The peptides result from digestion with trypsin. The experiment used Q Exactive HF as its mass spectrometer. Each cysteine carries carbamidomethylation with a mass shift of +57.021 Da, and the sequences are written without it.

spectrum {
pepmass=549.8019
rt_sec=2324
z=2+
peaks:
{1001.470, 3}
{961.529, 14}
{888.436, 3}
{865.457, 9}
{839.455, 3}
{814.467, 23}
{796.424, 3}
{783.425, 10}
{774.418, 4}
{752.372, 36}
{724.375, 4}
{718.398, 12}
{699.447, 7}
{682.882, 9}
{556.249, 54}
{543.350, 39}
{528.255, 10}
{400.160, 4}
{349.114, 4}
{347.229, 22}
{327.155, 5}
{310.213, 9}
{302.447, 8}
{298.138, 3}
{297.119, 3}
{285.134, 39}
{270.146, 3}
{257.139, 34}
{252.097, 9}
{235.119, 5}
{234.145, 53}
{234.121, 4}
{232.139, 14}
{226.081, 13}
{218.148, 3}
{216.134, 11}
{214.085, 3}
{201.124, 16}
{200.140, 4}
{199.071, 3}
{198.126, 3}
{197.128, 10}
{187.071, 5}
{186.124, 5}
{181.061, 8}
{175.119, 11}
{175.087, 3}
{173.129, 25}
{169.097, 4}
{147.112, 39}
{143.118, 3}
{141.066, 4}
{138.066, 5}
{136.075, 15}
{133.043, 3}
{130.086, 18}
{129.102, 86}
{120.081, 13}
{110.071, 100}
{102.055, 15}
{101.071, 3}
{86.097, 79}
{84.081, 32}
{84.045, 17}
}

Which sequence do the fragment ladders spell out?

The uncharged mass of the precursor at m/z 549.8019 (2+) is 1097.589 Da.

y ions, from the C-terminus, starting at water plus a proton (19.018):
y1 147.112: +128.094 = K
y2 234.145: +87.033 = S
y3 347.229: +113.084 = L/I
y5 543.350: +196.121 = a gap consistent with P + V
y ion 699.447: +156.097 = a gap consistent with R, or G + V
y ion 814.467: +115.020 = D
y ion 961.529: +147.062 = F
Delta (MH+ - last y): 137.07 = H

Stepping through the b ions from the N-terminus, beginning from a proton (1.007):
b2 285.134: +284.127 = a gap consistent with F + H
b3 400.160: +115.026 = D
b ion 556.249: +156.089 = a gap consistent with R, or G + V
b ion 752.372: +196.123 = a gap consistent with P + V
b ion 865.457: +113.085 = L/I
Gap between the last b ion and the whole peptide (MH+, less water): 215.13 = a gap consistent with K + S

What the steps support is HFD[156.089 Da][196.123 Da]LSK; they leave the rest open. Any L could be I.

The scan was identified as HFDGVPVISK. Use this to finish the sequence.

GV weighs 156.090, for the gap of 156.089.
PV weighs 196.121, for the gap of 196.123.
Peptide mass: 1097.587 Da (calculated).

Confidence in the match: near certain
Identified fragments: immonium H 110.071 | y1-H2O 129.102 | immonium L/I 86.097 | b5 556.249 | y2 234.145 | b2 285.134 | y5 543.350 | y1 147.112 | b7 752.372 | a2 257.139 | immonium K-NH3 84.081 | IS-CO internal 173.129 | y8 814.467 | y3 347.229 | y1-NH3 130.086 | IS internal 201.124 | y9 961.529 | immonium F 120.081 | y2-H2O 216.134 | VP internal 197.128 | a5 528.255 | PVI internal 310.213 | b8 865.457 | y7 699.447 | b6 2+ 327.155 | b3 400.160 | a7 724.375